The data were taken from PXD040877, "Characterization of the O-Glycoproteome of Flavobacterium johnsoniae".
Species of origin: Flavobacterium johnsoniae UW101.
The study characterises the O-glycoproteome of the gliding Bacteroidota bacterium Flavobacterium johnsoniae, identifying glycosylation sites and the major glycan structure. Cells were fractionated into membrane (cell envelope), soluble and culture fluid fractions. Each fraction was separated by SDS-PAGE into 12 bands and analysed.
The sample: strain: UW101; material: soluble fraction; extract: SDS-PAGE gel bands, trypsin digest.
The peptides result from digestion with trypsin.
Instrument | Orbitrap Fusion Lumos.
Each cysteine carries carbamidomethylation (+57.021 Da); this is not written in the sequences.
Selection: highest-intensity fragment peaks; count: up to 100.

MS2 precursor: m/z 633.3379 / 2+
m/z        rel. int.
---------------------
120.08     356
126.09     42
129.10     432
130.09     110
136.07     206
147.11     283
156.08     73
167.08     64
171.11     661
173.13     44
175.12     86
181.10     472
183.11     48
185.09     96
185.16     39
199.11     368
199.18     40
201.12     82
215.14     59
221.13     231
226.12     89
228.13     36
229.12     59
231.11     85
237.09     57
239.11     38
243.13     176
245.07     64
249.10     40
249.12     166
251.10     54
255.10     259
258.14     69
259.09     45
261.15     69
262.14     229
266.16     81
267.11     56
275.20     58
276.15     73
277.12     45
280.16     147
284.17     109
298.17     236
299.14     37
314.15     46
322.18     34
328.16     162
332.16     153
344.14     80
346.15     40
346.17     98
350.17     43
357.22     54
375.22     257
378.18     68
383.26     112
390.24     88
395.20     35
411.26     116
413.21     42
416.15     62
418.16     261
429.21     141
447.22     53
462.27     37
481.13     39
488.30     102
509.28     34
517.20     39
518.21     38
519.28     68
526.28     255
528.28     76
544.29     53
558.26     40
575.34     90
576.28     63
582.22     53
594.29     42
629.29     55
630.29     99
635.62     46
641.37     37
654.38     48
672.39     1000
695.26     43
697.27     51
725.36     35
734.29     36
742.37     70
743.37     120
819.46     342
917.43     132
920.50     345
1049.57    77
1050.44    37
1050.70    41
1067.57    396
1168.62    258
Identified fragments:
147.11	y1
262.14	y2
375.22	y3
488.30	y4
575.34	y5
672.39	y6
819.46	y7
920.50	y8
1067.57	y9
1168.62	y10
199.11	b2
346.17	b3
447.22	b4
594.29	b5
129.10	y1-H2O
130.09	y1-NH3
654.38	y6-H2O
1049.57	y9-H2O
181.10	b2-H2O
328.16	b3-H2O
429.21	b4-H2O
576.28	b5-H2O
171.11	a2
167.08	int PS-H2O
173.13	int SL-CO
183.11	int SL-H2O
185.09	int PS
201.12	int SL
221.13	int TF-CO
229.12	int LD
231.11	int TF-H2O
249.12	int TF
280.16	int PSL-H2O
298.17	int PSL
314.15	int FPS-H2O
332.16	int FPS
350.17	int TFT
411.26	int PSLL
526.28	int PSLLD
120.08	F immonium
Match: PTFTFPSLLDK
Estimated probability: 0.99
Other possibilities: nothing close
Modifications: none; Chemical formula: C61H92N12O17; Monoisotopic mass: 1264.6703 Da; Intensity explained: 66%; Cleavages seen: 10 of 10; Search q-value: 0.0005; Precursor neutral mass: 1264.661 Da; Stretches of unproven order: none